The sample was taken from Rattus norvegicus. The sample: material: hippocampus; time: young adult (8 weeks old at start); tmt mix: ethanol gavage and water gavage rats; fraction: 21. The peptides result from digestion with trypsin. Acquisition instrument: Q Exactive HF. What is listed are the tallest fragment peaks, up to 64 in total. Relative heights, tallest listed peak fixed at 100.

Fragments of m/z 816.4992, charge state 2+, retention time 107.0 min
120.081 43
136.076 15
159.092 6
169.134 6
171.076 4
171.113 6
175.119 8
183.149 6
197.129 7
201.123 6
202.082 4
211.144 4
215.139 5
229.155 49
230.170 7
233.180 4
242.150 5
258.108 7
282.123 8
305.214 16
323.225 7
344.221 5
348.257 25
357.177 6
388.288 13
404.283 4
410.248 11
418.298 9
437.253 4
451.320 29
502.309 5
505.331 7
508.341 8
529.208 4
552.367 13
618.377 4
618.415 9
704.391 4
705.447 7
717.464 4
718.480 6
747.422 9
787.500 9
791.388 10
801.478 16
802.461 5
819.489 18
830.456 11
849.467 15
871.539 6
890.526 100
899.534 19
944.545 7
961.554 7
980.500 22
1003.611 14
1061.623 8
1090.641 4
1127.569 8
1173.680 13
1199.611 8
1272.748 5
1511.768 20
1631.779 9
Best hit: [+304.2071]-LSLSNAISTVLPL
Chance of being right: 0.99
Modified residues: a TMTpro tag on the N-terminus; Chemical formula: C68[13C]7H131N15[15N]2O22; Theoretical neutral mass: 1630.9830 Da; Precursor error: +0.5 ppm; Protein: Cytoplasmic dynein 1 heavy chain 1 (Dync1h1, P38650); Measured neutral mass: 1630.984 Da; Specificity: one end was not made by the enzyme; Residues whose order the peaks leave open: T9-L11, P12-L13
Assignments: b6 = 890.526; y2 = 229.155; b5 = 819.489; b5-H2O = 801.478; tag ion = 305.214; b7 = 1003.611; b9-H2O = 1173.680; b3 = 618.415; b1 = 418.298; b4 = 705.447; b2 = 505.331; b10-H2O = 1272.748; b5-NH3 = 802.461; b8 = 1090.641; y2-H2O = 211.144